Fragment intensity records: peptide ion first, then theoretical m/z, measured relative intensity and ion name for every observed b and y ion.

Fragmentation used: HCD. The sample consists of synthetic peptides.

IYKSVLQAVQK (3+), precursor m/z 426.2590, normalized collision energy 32
mz:147.113 rel:3608 ann:y(1), mz:275.171 rel:6289 ann:y(2), mz:277.155 rel:1443 ann:b(2), mz:343.713 rel:103 ann:y(6)(2+), mz:352.721 rel:103 ann:b(6)(2+)
mz:374.240 rel:5464 ann:y(3), mz:405.250 rel:928 ann:b(3), mz:445.277 rel:10000 ann:y(4), mz:452.269 rel:206 ann:b(8)(2+), mz:492.282 rel:2783 ann:b(4)
mz:500.811 rel:3093 ann:y(9)(2+), mz:501.803 rel:309 ann:b(9)(2+), mz:573.336 rel:7939 ann:y(5), mz:582.343 rel:928 ann:y(10)(2+), mz:591.350 rel:2886 ann:b(5)
mz:686.420 rel:3813 ann:y(6), mz:704.434 rel:1134 ann:b(6), mz:785.488 rel:1753 ann:y(7), mz:872.520 rel:8452 ann:y(8), mz:903.530 rel:103 ann:b(8)
mz:1000.615 rel:412 ann:y(9)

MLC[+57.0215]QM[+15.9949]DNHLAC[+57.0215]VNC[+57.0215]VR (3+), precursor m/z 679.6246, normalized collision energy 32
mz:175.119 rel:1600 ann:y(1), mz:245.132 rel:2600 ann:b(2), mz:405.162 rel:1100 ann:b(3), mz:434.218 rel:900 ann:y(3), mz:533.221 rel:400 ann:b(4)
mz:548.261 rel:2900 ann:y(4), mz:564.774 rel:1300 ann:y(9)(2+), mz:621.795 rel:1100 ann:y(10)(2+), mz:647.329 rel:2100 ann:y(5), mz:752.826 rel:1500 ann:y(12)(2+)
mz:807.360 rel:4900 ann:y(6), mz:816.856 rel:1200 ann:y(13)(2+), mz:878.397 rel:10000 ann:y(7), mz:896.871 rel:4500 ann:y(14)(2+), mz:953.413 rel:1300 ann:y(15)(2+)
mz:991.481 rel:4199 ann:y(8), mz:1128.540 rel:1100 ann:y(9), mz:1242.583 rel:900 ann:y(10), mz:1357.610 rel:600 ann:y(11)

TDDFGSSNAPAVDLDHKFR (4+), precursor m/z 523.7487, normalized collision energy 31
mz:175.119 rel:500 ann:y(1), mz:217.082 rel:1000 ann:b(2), mz:294.174 rel:1300 ann:y(4)(2+), mz:322.187 rel:800 ann:y(2), mz:332.109 rel:1100 ann:b(3)
mz:351.688 rel:100 ann:y(5)(2+), mz:399.884 rel:2900 ann:y(10)(3+), mz:408.230 rel:600 ann:y(6)(2+), mz:450.282 rel:700 ann:y(3), mz:465.743 rel:900 ann:y(7)(2+)
mz:479.177 rel:300 ann:b(4), mz:515.277 rel:2300 ann:y(8)(2+), mz:536.199 rel:500 ann:b(5), mz:550.796 rel:3000 ann:y(9)(2+), mz:587.341 rel:1899 ann:y(4)
mz:599.322 rel:10000 ann:y(10)(2+), mz:623.231 rel:400 ann:b(6), mz:634.841 rel:900 ann:y(11)(2+), mz:691.862 rel:200 ann:y(12)(2+), mz:702.368 rel:1000 ann:y(5)
mz:710.263 rel:300 ann:b(7), mz:735.378 rel:100 ann:y(13)(2+), mz:815.452 rel:1000 ann:y(6), mz:824.306 rel:700 ann:b(8), mz:895.343 rel:200 ann:b(9)
mz:930.479 rel:1801 ann:y(7), mz:1029.548 rel:900 ann:y(8), mz:1100.585 rel:600 ann:y(9), mz:1197.637 rel:300 ann:y(10)

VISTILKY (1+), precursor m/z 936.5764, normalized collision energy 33
mz:213.160 rel:9268 ann:b(2), mz:300.192 rel:1951 ann:b(3), mz:310.176 rel:8291 ann:y(2), mz:401.239 rel:10000 ann:b(4), mz:423.260 rel:5122 ann:y(3)
mz:514.324 rel:9512 ann:b(5), mz:536.344 rel:1464 ann:y(4), mz:627.408 rel:1708 ann:b(6), mz:637.392 rel:1464 ann:y(5), mz:724.424 rel:2683 ann:y(6)
mz:755.503 rel:488 ann:b(7), mz:837.508 rel:488 ann:y(7)

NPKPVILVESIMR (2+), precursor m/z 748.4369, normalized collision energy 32
mz:175.119 rel:400 ann:y(1), mz:212.103 rel:600 ann:b(2), mz:340.198 rel:700 ann:b(3), mz:506.276 rel:500 ann:y(4), mz:578.842 rel:300 ann:y(10)(2+)
mz:635.318 rel:300 ann:y(5), mz:642.889 rel:1500 ann:y(11)(2+), mz:691.415 rel:100 ann:y(12)(2+), mz:734.387 rel:600 ann:y(6), mz:847.471 rel:800 ann:y(7)
mz:960.555 rel:900 ann:y(8), mz:1059.623 rel:500 ann:y(9), mz:1156.676 rel:10000 ann:y(10), mz:1284.771 rel:500 ann:y(11)

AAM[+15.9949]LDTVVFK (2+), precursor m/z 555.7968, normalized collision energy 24
mz:143.081 rel:1500 ann:b(2), mz:147.113 rel:800 ann:y(1), mz:290.117 rel:2800 ann:b(3), mz:294.181 rel:2000 ann:y(2), mz:393.250 rel:1000 ann:y(3)
mz:403.201 rel:700 ann:b(4), mz:484.760 rel:10000 ann:y(8)(2+), mz:492.318 rel:300 ann:y(4), mz:518.228 rel:500 ann:b(5), mz:520.278 rel:2800 ann:y(9)(2+)
mz:593.366 rel:900 ann:y(5), mz:619.276 rel:200 ann:b(6), mz:708.393 rel:3101 ann:y(6), mz:718.344 rel:300 ann:b(7), mz:817.412 rel:400 ann:b(8)
mz:821.477 rel:4099 ann:y(7), mz:964.481 rel:100 ann:b(9), mz:968.512 rel:1700 ann:y(8)

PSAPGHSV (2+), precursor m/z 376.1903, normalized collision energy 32
mz:118.086 rel:400 ann:y(1), mz:185.092 rel:2700 ann:b(2), mz:205.118 rel:1400 ann:y(2), mz:248.629 rel:400 ann:y(5)(2+), mz:256.129 rel:1100 ann:b(3)
mz:274.135 rel:2800 ann:b(6)(2+), mz:317.651 rel:800 ann:b(7)(2+), mz:342.177 rel:3101 ann:y(3), mz:399.199 rel:1300 ann:y(4), mz:410.203 rel:1400 ann:b(5)
mz:496.251 rel:10000 ann:y(5), mz:547.262 rel:400 ann:b(6), mz:567.289 rel:1600 ann:y(6), mz:654.321 rel:1600 ann:y(7)

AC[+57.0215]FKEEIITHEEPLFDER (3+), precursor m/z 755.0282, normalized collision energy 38
mz:175.119 rel:2700 ann:y(1), mz:232.075 rel:3501 ann:b(2), mz:304.162 rel:10000 ann:y(2), mz:379.143 rel:700 ann:b(3), mz:419.188 rel:500 ann:y(3)
mz:507.238 rel:100 ann:b(4), mz:566.257 rel:600 ann:y(4), mz:586.273 rel:600 ann:y(9)(2+), mz:636.281 rel:700 ann:b(5), mz:636.796 rel:400 ann:y(10)(2+)
mz:679.341 rel:500 ann:y(5), mz:679.824 rel:200 ann:b(11)(2+), mz:765.324 rel:1000 ann:b(6), mz:776.394 rel:6099 ann:y(6), mz:878.408 rel:1100 ann:b(7)
mz:905.436 rel:2400 ann:y(7), mz:980.461 rel:400 ann:b(16)(2+), mz:991.492 rel:200 ann:b(8), mz:1034.479 rel:2900 ann:y(8), mz:1092.539 rel:200 ann:b(9)
mz:1171.538 rel:1300 ann:y(9), mz:1272.585 rel:1400 ann:y(10), mz:1385.670 rel:700 ann:y(11)

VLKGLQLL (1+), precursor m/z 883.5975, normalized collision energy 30
mz:132.102 rel:900 ann:y(1), mz:213.160 rel:1100 ann:b(2), mz:341.255 rel:1500 ann:b(3), mz:373.245 rel:700 ann:y(3), mz:398.276 rel:5601 ann:b(4)
mz:511.360 rel:7100 ann:b(5), mz:639.419 rel:7100 ann:b(6), mz:671.445 rel:10000 ann:y(6), mz:752.503 rel:7998 ann:b(7), mz:784.529 rel:1400 ann:y(7)

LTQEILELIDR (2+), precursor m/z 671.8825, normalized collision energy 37
mz:175.119 rel:5698 ann:y(1), mz:215.139 rel:1700 ann:b(2), mz:290.146 rel:1300 ann:y(2), mz:343.198 rel:700 ann:b(3), mz:403.230 rel:1600 ann:y(3)
mz:472.240 rel:1899 ann:b(4), mz:516.314 rel:4299 ann:y(4), mz:585.324 rel:200 ann:b(5), mz:645.357 rel:5098 ann:y(5), mz:698.408 rel:100 ann:b(6)
mz:758.441 rel:10000 ann:y(6), mz:871.525 rel:6899 ann:y(7), mz:1000.567 rel:6201 ann:y(8), mz:1128.626 rel:2900 ann:y(9), mz:1229.674 rel:800 ann:y(10)

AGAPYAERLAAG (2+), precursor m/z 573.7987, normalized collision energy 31
mz:129.066 rel:600 ann:b(2), mz:147.076 rel:500 ann:y(2), mz:200.103 rel:700 ann:b(3), mz:297.156 rel:200 ann:b(4), mz:408.704 rel:100 ann:b(8)(2+)
mz:460.219 rel:100 ann:b(5), mz:465.246 rel:300 ann:b(9)(2+), mz:474.251 rel:10000 ann:y(9)(2+), mz:487.299 rel:300 ann:y(5), mz:500.764 rel:300 ann:b(10)(2+)
mz:509.769 rel:500 ann:y(10)(2+), mz:616.341 rel:700 ann:y(6), mz:687.378 rel:2200 ann:y(7), mz:850.442 rel:1500 ann:y(8), mz:929.484 rel:100 ann:b(9)
mz:947.495 rel:1700 ann:y(9), mz:1000.521 rel:200 ann:b(10)